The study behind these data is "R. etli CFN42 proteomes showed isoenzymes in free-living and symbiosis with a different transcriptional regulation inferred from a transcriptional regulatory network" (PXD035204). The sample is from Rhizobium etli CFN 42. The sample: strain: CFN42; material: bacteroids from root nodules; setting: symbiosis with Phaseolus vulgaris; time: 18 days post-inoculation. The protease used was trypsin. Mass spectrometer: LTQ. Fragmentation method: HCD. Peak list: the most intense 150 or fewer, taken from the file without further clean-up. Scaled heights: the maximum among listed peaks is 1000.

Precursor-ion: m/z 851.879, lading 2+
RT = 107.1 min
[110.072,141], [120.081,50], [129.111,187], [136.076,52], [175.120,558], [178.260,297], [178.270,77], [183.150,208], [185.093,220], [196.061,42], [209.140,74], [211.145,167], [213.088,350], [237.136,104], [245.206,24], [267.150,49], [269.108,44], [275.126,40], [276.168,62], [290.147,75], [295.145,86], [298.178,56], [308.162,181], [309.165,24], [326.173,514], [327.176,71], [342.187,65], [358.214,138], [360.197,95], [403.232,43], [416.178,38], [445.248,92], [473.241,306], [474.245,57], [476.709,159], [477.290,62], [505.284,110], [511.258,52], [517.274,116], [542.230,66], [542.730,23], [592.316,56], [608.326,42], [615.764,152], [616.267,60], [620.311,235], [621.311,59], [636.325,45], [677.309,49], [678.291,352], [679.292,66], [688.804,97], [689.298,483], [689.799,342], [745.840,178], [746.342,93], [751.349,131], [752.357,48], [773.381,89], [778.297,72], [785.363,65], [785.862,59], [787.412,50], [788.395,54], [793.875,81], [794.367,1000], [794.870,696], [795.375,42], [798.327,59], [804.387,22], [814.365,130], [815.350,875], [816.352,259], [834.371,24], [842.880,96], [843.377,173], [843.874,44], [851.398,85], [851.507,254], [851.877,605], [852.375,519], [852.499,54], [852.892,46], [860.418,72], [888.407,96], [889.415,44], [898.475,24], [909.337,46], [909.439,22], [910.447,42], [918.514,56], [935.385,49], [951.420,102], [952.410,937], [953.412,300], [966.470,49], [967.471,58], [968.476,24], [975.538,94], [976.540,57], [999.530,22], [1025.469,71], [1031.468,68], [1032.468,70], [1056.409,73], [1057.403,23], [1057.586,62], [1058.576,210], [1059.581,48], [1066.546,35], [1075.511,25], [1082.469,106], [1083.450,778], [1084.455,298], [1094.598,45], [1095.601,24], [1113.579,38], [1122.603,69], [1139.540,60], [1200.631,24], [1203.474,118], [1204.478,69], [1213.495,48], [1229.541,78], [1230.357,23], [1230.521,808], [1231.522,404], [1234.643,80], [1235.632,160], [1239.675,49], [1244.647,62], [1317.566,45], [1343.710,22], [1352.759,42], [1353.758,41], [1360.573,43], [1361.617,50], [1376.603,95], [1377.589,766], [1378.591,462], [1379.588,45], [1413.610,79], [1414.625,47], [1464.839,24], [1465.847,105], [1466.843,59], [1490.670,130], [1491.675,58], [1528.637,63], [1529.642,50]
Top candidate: DPIFFMHHC(cam)N(deam)IDR
How sure: 95%
Alternatives: nothing close
Modifications: carbamidomethylation on C9 and deamidation on N10 | Chemical formula: C75H107N21O21S2 | Theoretical neutral mass: 1701.7392 Da | Taxon: Rhizobium etli
Fragment matches:
y12++: 794.37
y7: 952.41
y6: 815.35
y9: 1230.52
y8: 1083.45
y10: 1377.59
y12++ isotope: 794.87
precursor++: 851.88
y1: 175.12
precursor++ isotope: 852.38
b3: 326.17
y10++: 689.30
y10 isotope: 1378.59
y9 isotope: 1231.52
y5: 678.29
b2: 213.09
y10++ isotope: 689.80
b4: 473.24
y7 isotope: 953.41
y8 isotope: 1084.46
y6 isotope: 816.35
b5: 620.31
a2: 185.09
internal PI-CO: 183.15
b3-H2O: 308.16
y11++: 745.84
precursor-H2O++ isotope: 843.38
internal PI: 211.15
y7++: 476.71
y9++: 615.76
Imm-H: 110.07
internal PIF: 358.21
b6: 751.35
y11: 1490.67
internal PIFF: 505.28
b7: 888.41
precursor-H2O++: 842.88
y11++ isotope: 746.34
a4: 445.25
internal PIFFMH: 773.38
internal FF: 295.15
b11: 1413.61
y2: 290.15
a7: 860.42
b8: 1025.47
b3 isotope: 327.18
y5 isotope: 679.29
y8++: 542.23
y12-H2O++: 785.36
b12: 1528.64
y9++ isotope: 616.27
y12-H2O++ isotope: 785.86
y6-NH3: 798.33
b5 isotope: 621.31
y11 isotope: 1491.68
b4 isotope: 474.25
a5: 592.32
a3: 298.18
b12 isotope: 1529.64
Imm-F: 120.08
y7-NH3: 935.39
internal FF-CO: 267.15
b6 isotope: 752.36
y9-NH3: 1213.50
b11 isotope: 1414.63
internal PIFFM: 636.33
y10 2nd isotope: 1379.59
precursor-H2O++ 2nd isotope: 843.87
b7 isotope: 889.42
internal MH: 269.11
y3: 403.23
y10-NH3: 1360.57
y12++ 2nd isotope: 795.38
internal HH: 275.13
internal FMH: 416.18
b3-H2O isotope: 309.17
y8++ isotope: 542.73